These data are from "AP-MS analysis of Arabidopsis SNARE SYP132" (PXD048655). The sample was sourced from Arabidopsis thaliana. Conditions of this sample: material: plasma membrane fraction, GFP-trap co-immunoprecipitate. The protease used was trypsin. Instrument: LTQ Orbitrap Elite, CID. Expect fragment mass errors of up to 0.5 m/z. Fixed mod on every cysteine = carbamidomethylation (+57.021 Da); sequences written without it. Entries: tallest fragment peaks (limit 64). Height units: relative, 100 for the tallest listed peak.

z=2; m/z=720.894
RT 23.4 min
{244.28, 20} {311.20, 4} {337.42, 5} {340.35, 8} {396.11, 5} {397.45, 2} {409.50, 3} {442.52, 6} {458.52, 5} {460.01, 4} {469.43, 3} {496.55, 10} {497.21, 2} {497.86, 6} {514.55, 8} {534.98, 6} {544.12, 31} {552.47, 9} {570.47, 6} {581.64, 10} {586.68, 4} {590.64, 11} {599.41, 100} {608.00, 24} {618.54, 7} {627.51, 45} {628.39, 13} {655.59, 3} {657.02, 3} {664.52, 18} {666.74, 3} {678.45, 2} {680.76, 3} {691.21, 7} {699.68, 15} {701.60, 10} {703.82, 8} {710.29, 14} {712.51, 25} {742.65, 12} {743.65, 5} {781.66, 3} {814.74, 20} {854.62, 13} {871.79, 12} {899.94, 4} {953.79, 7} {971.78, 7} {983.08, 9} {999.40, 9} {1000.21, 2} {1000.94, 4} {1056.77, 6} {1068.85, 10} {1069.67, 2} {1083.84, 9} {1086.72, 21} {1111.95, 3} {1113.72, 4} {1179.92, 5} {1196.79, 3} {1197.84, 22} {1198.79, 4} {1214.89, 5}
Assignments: y2 (244.28) | y4 (514.55) | y5 (627.51) | y6 (742.65) | y7 (871.79) | y9 (1086.72) | y9^2 (544.12) | y10 (1214.89) | y10^2 (608.00) | y11^2 (664.52) | b4 (442.52) | b5 (570.47) | b6 (699.68) | b7 (814.74) | b9 (1083.84) | b10 (1197.84) | y3-H2O (340.35) | y4-H2O (496.55) | y7-NH3 (854.62) | y10-H2O (1196.79) | b3-H2O (337.42) | b5-H2O (552.47) | b10-H2O (1179.92) | y5 isotope (628.39) | y6 isotope (743.65) | b10 isotope (1198.79)
Putative IDs:
1. LIQSQEDIRNPK | firm
PTMs: none
Intensity explained: 52%
Cleavages seen: 10 of 11
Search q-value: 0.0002
Precursor neutral mass: 1439.773 Da
Order not shown by the fragments: P11-K12